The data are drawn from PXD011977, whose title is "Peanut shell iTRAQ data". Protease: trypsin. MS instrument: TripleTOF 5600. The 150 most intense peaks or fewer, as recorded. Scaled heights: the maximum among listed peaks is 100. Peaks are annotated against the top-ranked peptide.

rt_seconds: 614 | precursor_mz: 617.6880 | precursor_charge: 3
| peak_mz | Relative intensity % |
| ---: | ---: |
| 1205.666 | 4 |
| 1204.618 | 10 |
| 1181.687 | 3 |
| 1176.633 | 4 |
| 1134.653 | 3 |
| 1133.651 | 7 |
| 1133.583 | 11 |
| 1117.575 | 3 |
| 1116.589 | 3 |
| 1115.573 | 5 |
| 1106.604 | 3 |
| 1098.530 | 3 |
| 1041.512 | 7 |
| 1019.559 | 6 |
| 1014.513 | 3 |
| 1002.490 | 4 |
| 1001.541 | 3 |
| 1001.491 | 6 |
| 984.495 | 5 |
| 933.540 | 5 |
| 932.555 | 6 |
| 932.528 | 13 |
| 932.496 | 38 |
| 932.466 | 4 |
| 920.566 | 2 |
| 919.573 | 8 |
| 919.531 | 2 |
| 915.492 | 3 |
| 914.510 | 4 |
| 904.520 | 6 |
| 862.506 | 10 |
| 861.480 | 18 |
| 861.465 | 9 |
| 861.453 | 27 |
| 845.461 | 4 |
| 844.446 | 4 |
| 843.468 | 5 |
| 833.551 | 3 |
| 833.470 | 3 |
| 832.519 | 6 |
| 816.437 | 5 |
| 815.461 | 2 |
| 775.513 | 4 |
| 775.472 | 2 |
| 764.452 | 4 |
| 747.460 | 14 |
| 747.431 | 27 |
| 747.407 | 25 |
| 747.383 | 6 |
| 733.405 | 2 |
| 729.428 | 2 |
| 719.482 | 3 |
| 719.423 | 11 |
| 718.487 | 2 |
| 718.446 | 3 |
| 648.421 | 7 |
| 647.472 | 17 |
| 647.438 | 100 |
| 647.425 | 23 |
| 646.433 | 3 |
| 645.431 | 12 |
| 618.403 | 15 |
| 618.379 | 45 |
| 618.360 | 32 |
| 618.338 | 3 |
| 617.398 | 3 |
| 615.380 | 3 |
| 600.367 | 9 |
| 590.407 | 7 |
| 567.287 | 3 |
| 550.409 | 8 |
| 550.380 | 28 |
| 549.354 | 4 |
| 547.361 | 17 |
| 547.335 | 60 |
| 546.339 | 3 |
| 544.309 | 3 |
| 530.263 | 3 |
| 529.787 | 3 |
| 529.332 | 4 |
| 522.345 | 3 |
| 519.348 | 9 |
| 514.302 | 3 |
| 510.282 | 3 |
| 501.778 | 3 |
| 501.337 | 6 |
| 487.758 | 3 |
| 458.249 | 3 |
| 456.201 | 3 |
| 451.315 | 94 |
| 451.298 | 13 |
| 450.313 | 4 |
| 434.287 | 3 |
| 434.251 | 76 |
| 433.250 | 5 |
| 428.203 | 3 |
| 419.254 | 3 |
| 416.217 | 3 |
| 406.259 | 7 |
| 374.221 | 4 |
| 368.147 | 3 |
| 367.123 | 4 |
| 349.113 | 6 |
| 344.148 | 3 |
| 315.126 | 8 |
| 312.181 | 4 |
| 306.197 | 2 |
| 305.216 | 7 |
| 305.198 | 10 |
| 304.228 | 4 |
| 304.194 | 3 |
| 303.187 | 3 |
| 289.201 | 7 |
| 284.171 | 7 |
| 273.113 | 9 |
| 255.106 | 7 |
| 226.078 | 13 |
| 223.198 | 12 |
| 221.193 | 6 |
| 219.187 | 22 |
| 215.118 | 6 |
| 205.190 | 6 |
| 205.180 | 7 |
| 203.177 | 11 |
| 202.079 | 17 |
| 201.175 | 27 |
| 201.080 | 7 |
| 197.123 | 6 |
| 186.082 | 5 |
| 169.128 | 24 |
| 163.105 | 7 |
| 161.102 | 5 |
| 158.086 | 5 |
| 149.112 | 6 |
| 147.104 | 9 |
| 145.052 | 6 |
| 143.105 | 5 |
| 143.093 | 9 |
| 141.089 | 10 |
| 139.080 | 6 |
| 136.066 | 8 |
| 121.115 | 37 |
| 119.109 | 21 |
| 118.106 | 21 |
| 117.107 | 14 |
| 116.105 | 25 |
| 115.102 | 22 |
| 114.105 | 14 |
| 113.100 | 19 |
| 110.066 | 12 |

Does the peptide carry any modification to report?
Yes. Mods: an iTRAQ 8-plex tag on the N-terminus and an iTRAQ 8-plex tag on K13.

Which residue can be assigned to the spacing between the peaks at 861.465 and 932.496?
Spacing 71.031 -> alanine (A), residue mass 71.037.

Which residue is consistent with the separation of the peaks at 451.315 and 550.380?
Peak-to-peak difference 99.065; matches valine (V), residue mass 99.068.

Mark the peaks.
114.11 -> reporter, 115.10 -> reporter, 116.11 -> reporter, 117.11 -> reporter, 118.11 -> reporter, 119.11 -> reporter, 121.12 -> reporter, 406.26 -> a1, 434.25 -> b1, 434.29 -> y1-NH3, 451.32 -> y1, 519.35 -> a2, 529.33 -> b2-H2O, 544.31 -> y9-NH3(2+), 547.34 -> b2, 550.38 -> y2, 600.37 -> b3-H2O, 647.44 -> y3, 718.49 -> y4, 719.42 -> a4, 747.43 -> b4, 775.51 -> y5, 832.52 -> y6, 833.47 -> a5, 843.47 -> b5-H2O, 844.45 -> b5-NH3, 861.47 -> b5, 932.50 -> b6, 1115.57 -> b9-H2O, 1133.58 -> b9, 1204.62 -> b10

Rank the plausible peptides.
(itraq8)-ELAENASGGAPVK(itraq8)
ID confidence: 99%
Close rivals: none

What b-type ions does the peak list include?
b1, b2, b4, b5, b6, b9 and b10.

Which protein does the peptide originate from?
UBC core domain-containing protein (Ahy_B05g079433, A0A444Z9T6), residues 13 to 25; the same sequence is also encoded elsewhere (other genes: 1).

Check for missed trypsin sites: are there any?
No.

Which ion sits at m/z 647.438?
The ion at m/z 647.438 is y3, corresponding to the last 3 residues (PVK), charge 1+.